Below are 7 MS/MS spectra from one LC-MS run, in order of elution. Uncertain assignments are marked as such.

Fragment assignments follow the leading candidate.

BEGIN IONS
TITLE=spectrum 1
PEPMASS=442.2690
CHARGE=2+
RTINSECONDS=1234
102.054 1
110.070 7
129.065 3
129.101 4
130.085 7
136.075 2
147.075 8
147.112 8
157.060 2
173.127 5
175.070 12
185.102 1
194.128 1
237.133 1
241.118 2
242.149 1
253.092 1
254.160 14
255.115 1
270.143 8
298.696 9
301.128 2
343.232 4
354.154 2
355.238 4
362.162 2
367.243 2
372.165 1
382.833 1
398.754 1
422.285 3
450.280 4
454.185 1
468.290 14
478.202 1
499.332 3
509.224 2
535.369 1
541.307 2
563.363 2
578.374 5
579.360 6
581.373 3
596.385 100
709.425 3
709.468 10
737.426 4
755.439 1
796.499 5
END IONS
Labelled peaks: {"y1": 147.112, "y3": 343.232, "y4": 499.332, "y5": 596.385, "y5^2": 298.696, "y6": 709.468, "y6^2": 355.238, "y7": 796.499, "y7^2": 398.754, "b2": 175.070, "b5": 541.307, "b7": 737.426, "y1-H2O": 129.101, "y1-NH3": 130.085, "y5-NH3": 579.360, "b2-H2O": 157.060, "b3-H2O": 270.143, "a2": 147.075, "PR internal": 254.160, "LPR internal": 367.243, "PRPV internal": 450.280}
Candidate: SSLPRPVK
How sure: high, 99%

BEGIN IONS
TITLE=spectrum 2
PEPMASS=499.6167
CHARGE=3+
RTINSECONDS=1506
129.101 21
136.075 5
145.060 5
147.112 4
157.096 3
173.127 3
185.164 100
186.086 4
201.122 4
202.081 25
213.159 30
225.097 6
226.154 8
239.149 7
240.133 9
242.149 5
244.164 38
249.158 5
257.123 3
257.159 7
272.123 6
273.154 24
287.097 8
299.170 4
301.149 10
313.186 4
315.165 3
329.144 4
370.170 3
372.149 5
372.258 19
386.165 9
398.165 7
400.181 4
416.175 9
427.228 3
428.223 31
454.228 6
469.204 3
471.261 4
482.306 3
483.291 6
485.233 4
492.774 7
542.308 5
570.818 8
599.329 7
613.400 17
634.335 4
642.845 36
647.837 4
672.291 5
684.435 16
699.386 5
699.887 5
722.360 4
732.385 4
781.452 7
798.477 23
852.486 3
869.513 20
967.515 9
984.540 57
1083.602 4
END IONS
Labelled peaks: {"y1": 147.112, "y2": 244.164, "y3": 372.258, "y5": 613.400, "y6": 684.435, "y7": 798.477, "y8": 869.513, "y9": 984.540, "y9^2": 492.774, "y10": 1083.602, "y10^2": 542.308, "y11^2": 570.818, "y12^2": 599.329, "y13^2": 642.845, "y14^2": 699.386, "b2": 213.159, "y1-H2O": 129.101, "y2-H2O": 226.154, "y4-H2O": 482.306, "y4-NH3": 483.291, "y4-NH3^2": 242.149, "y7-NH3": 781.452, "y8-NH3": 852.486, "y9-NH3": 967.515, "y13-NH3^2": 634.335, "a2": 185.164, "SG internal": 145.060, "GV internal": 157.096, "LS-CO internal": 173.127, "AN internal": 186.086, "LS internal": 201.122, "SGG internal": 202.081, "ANA internal": 257.123, "QK internal": 257.159, "GVD internal": 272.123, "NAL internal": 299.170, "SGGV internal": 301.149, "ALQ internal": 313.186, "LSGG internal": 315.165, "GGVD internal": 329.144, "DANA internal": 372.149, "VDAN internal": 400.181, "NALQ internal": 427.228, "y14^2 M+1": 699.887}
Candidate: VLSGGVDANALQKPK
How sure: high, 99%

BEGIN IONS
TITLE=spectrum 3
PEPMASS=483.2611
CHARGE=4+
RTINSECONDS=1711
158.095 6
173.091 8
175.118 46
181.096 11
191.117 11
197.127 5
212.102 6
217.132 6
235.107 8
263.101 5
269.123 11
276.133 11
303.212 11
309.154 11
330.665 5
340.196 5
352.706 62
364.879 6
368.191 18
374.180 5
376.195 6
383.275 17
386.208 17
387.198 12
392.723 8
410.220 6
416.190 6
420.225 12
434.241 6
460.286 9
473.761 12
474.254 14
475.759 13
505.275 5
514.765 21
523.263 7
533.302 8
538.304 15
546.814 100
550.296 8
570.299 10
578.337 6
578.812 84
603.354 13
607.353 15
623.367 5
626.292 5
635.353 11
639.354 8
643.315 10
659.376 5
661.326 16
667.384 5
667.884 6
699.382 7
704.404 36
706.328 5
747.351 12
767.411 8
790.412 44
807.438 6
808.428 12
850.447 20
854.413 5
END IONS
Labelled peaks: {"y2": 303.212, "y9^2": 578.812, "y9^3": 386.208, "y10^2": 635.353, "y11^2": 699.382, "b7": 661.326, "y9-CH4SO^2": 546.814, "y9-NH3^2": 570.299, "y10-CH4SO^2": 603.354, "y11-CH4SO^2": 667.384, "y14-NH3^2": 850.447, "b5-H2O": 368.191, "b7-H2O": 643.315, "y11-CH4SO^2 M+1": 667.884}
Candidate: VGGATFQIPM[Oxidation]QIRPDRK
How sure: fairly high, 90%

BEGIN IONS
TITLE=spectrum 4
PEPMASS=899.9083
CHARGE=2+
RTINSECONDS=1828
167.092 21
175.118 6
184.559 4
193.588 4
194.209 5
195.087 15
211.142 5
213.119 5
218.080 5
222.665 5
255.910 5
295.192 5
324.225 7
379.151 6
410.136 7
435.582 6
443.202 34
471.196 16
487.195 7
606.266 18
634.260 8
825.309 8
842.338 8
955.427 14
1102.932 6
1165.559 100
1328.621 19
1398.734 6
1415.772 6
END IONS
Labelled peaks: {"y1": 175.118, "y7": 842.338, "y8": 955.427, "y10": 1165.559, "y11": 1328.621, "b4": 471.196, "b5": 634.260, "y7-NH3": 825.309, "a4": 443.202, "a5": 606.266, "GH-CO internal": 167.092, "GH internal": 195.087, "PI internal": 211.142, "PIL internal": 324.225}
Candidate: FEGHYPILYTGEC[Carbamidomethyl]GR
How sure: fairly high, 90%

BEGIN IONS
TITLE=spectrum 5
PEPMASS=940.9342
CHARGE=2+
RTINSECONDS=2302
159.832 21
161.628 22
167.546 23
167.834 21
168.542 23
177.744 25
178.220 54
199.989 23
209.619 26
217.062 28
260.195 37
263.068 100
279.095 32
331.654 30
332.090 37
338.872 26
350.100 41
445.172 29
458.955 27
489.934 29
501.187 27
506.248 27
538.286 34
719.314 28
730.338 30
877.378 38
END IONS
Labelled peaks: {"y2": 260.195, "y4": 538.286, "b2": 263.068, "b3": 350.100, "b3-H2O": 332.090, "b4-H2O": 445.172}
Candidate: M[Oxidation]DSLYNGGYINVYDIK
How sure: fairly high, 90%

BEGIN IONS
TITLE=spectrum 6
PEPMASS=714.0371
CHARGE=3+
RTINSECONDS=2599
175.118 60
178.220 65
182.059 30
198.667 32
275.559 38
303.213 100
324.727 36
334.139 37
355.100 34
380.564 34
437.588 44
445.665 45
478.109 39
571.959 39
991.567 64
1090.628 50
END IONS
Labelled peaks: {"y1": 175.118, "y2": 303.213, "y8": 991.567, "y9": 1090.628, "DFA internal": 334.139}
Candidate: IDM[Oxidation]LDFADLVALNKFDKR
How sure: low, 60%

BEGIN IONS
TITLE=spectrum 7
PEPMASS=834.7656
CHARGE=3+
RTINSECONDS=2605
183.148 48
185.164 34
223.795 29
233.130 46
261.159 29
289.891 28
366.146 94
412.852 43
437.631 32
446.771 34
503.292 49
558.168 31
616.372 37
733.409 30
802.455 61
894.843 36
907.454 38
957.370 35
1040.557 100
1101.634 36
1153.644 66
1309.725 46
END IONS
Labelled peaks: {"y4": 503.292, "y5": 616.372, "y6": 802.455, "y8": 1040.557, "y9": 1153.644, "y11": 1309.725, "y15^2": 907.454, "b3": 366.146, "IF internal": 261.159}
Candidate: FAM[Oxidation]IPIFNNEGVITHWISIQR
How sure: fairly high, 90%

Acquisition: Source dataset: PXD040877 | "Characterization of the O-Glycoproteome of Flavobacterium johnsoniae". The sample is from Flavobacterium johnsoniae UW101. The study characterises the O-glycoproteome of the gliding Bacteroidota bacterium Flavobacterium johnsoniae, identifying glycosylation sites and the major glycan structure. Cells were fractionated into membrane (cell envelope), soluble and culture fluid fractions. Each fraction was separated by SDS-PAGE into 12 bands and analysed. The sample: strain: UW101; material: soluble fraction; extract: SDS-PAGE gel bands, trypsin digest. Enzyme: trypsin. Measurements were performed with Orbitrap Fusion Lumos as the instrument.